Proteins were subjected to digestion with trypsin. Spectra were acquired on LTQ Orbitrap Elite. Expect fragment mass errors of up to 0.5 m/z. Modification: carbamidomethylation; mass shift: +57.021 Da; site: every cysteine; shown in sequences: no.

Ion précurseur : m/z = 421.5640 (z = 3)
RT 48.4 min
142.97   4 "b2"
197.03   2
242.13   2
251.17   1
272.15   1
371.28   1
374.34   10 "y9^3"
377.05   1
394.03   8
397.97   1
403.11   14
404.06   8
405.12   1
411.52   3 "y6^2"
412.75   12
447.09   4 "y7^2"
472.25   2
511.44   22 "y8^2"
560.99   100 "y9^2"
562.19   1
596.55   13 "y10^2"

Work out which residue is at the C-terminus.
K (lysine).

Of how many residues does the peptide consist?
Its length is 11 residues.

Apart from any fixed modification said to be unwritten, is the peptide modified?
No.

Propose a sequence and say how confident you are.
AAVEALEERFK (almost certain, 99%)

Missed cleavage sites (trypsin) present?
1, after R9.

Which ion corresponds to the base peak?
Ion y9^2 is the peak at m/z 560.99: the last 9 residues (VEALEERFK), charge 2+.

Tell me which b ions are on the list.
b2.